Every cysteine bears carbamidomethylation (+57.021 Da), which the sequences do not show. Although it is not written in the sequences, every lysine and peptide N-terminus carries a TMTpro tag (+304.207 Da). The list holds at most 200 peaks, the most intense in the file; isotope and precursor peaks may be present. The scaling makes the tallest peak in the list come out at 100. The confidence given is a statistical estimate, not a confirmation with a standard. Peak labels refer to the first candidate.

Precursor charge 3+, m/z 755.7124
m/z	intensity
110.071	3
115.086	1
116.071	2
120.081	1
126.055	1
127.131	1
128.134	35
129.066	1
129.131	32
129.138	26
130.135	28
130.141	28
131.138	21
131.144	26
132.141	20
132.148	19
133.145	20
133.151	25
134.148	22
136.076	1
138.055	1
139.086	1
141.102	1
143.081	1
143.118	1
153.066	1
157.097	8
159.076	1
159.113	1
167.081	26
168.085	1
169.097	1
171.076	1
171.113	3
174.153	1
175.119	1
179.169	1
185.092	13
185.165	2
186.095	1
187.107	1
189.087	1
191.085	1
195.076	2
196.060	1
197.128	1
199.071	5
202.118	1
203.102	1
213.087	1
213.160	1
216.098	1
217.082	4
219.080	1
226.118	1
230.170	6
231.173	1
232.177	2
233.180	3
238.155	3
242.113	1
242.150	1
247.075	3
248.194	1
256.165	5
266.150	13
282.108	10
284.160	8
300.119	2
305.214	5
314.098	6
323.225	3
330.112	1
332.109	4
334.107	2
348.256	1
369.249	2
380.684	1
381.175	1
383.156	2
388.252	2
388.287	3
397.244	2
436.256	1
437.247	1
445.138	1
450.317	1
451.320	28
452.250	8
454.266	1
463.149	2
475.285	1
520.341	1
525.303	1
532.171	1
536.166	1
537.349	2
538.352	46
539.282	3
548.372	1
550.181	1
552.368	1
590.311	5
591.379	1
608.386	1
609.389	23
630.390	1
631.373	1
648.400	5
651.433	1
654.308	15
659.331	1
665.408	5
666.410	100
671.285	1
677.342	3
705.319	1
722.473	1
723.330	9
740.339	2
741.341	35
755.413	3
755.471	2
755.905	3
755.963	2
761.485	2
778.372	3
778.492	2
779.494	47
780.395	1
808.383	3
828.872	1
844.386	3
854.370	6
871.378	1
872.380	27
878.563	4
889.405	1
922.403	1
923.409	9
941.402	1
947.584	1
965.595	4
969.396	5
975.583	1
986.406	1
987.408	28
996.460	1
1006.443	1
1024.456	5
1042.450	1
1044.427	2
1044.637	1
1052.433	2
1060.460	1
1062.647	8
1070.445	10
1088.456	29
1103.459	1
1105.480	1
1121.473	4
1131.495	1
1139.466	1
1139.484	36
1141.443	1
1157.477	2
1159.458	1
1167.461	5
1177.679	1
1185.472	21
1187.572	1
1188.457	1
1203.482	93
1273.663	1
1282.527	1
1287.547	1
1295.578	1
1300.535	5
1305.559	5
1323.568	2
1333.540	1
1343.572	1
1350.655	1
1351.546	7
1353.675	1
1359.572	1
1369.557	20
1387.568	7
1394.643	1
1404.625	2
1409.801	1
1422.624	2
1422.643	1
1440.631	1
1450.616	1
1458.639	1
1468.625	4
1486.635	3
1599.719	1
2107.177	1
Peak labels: 127.131 reporter; 128.134 reporter; 129.066 int GA; 129.131 reporter; 129.138 reporter; 130.135 reporter; 130.141 reporter; 131.138 reporter; 131.144 reporter; 132.141 reporter; 132.148 reporter; 133.145 reporter; 133.151 reporter; 134.148 reporter; 143.118 int LG-CO; 157.097 int PS-CO; 159.076 int AS; 159.113 int SV-CO; 167.081 int PS-H2O; 168.085 int PS-H2O 13C; 169.097 int SV-H2O; 171.113 int LG; 185.092 int PS; 185.165 int VL-CO; 186.095 int PS 13C; 187.107 int SV; 189.087 int DT-CO; 191.085 int SM-CO; 199.071 int DT-H2O; 213.087 int DP; 213.160 int VL; 216.098 int GAS; 217.082 int DT; 219.080 int SM; 242.150 int LGA; 247.075 int MD; 266.150 int PSV-H2O; 282.108 int DPS-H2O; 284.160 int PSV; 300.119 int DPS; 305.214 tag ion; 314.098 int DTD-H2O; 332.109 int DTD; 334.107 int DSM; 397.244 int PSVL; 451.320 y1; 452.250 b1; 454.266 int PSVLG; 463.149 int MDTD; 475.285 b2-CH4SO; 520.341 y2-H2O; 525.303 int PSVLGA; 538.352 y2; 539.282 b2; 590.311 b3-CH4SO; 591.379 y3-H2O; 609.389 y3; 648.400 y4-H2O; 654.308 b3; 666.410 y4; 677.342 b4-CH4SO; 723.330 b4-H2O; 741.341 b4; 761.485 y5-H2O; 779.494 y5; 808.383 b5-CH4SO; 844.386 a5; 854.370 b5-H2O; 872.380 b5; 878.563 y6; 923.409 b6-CH4SO; 947.584 y7-H2O; 965.595 y7; 969.396 b6-H2O; 987.408 b6; 1024.456 b7-CH4SO; 1044.637 y8-H2O; 1060.460 a7; 1062.647 y8; 1070.445 b7-H2O; 1088.456 b7; 1139.484 b8-CH4SO; 1177.679 y9; 1185.472 b8-H2O; 1203.482 b8; 1282.527 b9-H2O; 1300.535 b9; 1323.568 b10-CH4SO; 1359.572 a10; 1369.557 b10-H2O; 1387.568 b10; 1422.643 b11-CH4SO; 1458.639 a11; 1468.625 b11-H2O; 1486.635 b11; 1599.719 b12
Top hit: M[Oxidation]SDSMDTDPSVLGASK (99%)
Modified residues: oxidation on M1; Elemental formula: C81[13C]14H159N19[15N]4O35S2; Precursor error: -0.3 ppm; Intensity explained: 88%; Species: Rattus norvegicus; Precursor neutral mass: 2264.115 Da; Order taken from the database: none

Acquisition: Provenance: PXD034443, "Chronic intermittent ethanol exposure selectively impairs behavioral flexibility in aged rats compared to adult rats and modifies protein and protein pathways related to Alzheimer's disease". This one is from Rattus norvegicus. Recorded for this sample: material: hippocampus; time: aged (70 weeks old at start); tmt mix: ethanol gavage and water gavage rats; fraction: 17. The sample was digested using trypsin. The peptides were measured on Q Exactive HF.